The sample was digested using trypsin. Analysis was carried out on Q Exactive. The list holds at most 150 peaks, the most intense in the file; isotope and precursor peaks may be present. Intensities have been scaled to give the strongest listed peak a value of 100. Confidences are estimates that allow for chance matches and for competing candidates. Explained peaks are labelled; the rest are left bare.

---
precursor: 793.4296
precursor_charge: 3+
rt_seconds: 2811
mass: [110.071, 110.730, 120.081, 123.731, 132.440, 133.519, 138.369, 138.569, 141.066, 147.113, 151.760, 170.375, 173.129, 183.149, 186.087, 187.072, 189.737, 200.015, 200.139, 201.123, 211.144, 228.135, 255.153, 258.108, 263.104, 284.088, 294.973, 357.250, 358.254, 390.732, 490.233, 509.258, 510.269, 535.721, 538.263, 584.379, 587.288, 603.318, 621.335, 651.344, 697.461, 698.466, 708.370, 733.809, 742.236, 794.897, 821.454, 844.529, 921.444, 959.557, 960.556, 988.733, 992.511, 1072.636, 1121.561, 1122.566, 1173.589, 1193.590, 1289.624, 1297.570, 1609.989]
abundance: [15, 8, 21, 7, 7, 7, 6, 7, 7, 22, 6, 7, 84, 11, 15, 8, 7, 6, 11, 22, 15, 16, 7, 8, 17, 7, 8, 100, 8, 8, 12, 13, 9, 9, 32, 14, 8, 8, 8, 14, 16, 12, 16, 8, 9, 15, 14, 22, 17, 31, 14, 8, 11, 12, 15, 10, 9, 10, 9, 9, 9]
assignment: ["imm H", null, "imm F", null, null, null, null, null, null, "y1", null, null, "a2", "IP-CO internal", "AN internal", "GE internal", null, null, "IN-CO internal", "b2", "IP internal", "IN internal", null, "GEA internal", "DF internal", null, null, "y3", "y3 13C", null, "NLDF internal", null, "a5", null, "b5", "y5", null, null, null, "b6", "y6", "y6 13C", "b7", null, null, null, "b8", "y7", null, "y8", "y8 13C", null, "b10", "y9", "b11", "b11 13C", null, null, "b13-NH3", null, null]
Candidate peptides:
* SIEAHIGINGEANLDFLNIPLK (confidence 99%)
Chemical formula: C107H172N28O33 | Calculated mass: 2377.2642 Da | Error: +1.2 ppm | Matched intensity: 72% | Precursor neutral mass: 2377.267 Da